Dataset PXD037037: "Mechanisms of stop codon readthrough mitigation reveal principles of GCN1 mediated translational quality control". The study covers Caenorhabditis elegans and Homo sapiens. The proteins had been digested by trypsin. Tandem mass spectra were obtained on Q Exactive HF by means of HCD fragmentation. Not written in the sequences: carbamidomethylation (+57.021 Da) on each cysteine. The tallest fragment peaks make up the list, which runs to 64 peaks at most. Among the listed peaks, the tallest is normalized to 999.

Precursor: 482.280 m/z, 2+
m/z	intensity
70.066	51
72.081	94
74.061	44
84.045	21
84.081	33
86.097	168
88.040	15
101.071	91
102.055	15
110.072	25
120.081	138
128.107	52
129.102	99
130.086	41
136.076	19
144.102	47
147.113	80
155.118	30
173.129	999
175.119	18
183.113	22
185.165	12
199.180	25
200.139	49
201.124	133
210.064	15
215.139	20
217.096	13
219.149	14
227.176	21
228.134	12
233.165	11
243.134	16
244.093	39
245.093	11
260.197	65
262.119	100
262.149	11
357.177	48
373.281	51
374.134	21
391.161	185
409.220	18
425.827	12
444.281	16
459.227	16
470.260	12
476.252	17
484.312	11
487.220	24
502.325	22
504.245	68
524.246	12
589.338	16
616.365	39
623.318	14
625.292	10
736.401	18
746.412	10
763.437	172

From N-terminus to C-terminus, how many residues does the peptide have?
Residues: 8.

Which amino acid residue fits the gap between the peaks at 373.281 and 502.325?
The spacing comes out at 129.044. That corresponds to glutamate (E), residue mass 129.043.

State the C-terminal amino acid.
Lysine, K.

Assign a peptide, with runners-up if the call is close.
TVFNELLK
P(correct): 0.99

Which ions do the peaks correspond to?
173.129 -> a2 | 391.161 -> int(FNE) | 763.437 -> y6 | 86.097 -> imm. L/I | 120.081 -> imm. F | 201.124 -> b2 | 262.119 -> int(FN) | 129.102 -> y1-H2O | 72.081 -> imm. V | 147.113 -> y1 | 504.245 -> int(FNEL) | 260.197 -> y2 | 373.281 -> y3 | 357.177 -> int(NEL) | 74.061 -> a1 | 130.086 -> y1-NH3 | 616.365 -> y5 | 244.093 -> int(NE) | 84.081 -> imm. K-NH3 | 199.180 -> int(LL-CO) | 183.113 -> b2-H2O | 502.325 -> y4 | 84.045 -> imm. E-H2O | 227.176 -> int(LL) | 215.139 -> int(EL-CO) | 243.134 -> int(EL) | 102.055 -> imm. E | 470.260 -> int(NELL) | 484.312 -> y4-H2O | 746.412 -> y6-NH3

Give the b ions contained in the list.
b2.

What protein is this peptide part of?
Signal recognition particle 54 kDa protein (CELE_F21D5.7, G5EE80, Caenorhabditis elegans), residues 78 to 85.

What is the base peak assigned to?
The ion observed at m/z 173.129 is a2. It represents the first 2 residues (TV), charge 1+, minus CO.

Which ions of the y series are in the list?
y1, y2, y3, y4, y5 and y6.